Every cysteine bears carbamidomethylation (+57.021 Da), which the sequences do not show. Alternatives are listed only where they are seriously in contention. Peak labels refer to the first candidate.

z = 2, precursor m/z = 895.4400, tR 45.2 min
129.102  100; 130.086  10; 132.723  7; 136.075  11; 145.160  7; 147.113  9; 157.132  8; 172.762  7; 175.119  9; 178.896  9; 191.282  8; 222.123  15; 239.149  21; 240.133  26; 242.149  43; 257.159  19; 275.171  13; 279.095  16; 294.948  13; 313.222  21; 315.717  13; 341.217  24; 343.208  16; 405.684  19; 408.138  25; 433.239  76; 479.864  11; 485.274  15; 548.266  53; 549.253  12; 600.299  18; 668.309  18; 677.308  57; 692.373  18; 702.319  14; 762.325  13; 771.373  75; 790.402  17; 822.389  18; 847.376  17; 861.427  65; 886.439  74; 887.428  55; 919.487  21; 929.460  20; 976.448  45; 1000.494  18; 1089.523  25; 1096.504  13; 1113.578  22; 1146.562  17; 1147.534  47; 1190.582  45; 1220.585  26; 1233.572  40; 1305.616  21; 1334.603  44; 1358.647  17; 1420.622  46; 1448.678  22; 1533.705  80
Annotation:
- 129.102: y1-18
- 130.086: y1-17
- 147.113: y1
- 239.149: b2-18
- 240.133: b2-17
- 242.149: internal-QL
- 257.159: b2
- 275.171: y2
- 433.239: y4
- 485.274: b4
- 548.266: y5
- 600.299: b5
- 677.308: y6
- 702.319: y13-17^2
- 790.402: y7
- 822.389: b15^2
- 861.427: y8
- 886.439: parent-18^2
- 929.460: b8
- 976.448: y9
- 1000.494: b9
- 1089.523: y10
- 1113.578: b10
- 1190.582: y11
- 1305.616: y12
- 1420.622: y13
- 1533.705: y14
Best hit: KQLN[+0.9840]DTLDAIEDGTQK - 99%
Mods: deamidation on N4
Chemical formula: C74H124N20O31
Calculated mass: 1788.8741 Da
Bond coverage: 13 of 15
Protein match: Transmembrane emp24 domain-containing protein 6 (TMED6, Q8WW62)
Protein's organism: Homo sapiens
Observed mass: 1788.865 Da
Residues whose order the peaks leave open: K1-Q2, G13-T14

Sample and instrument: Taxon: Homo sapiens. Digestion enzyme: trypsin. Fragment ions were generated by HCD.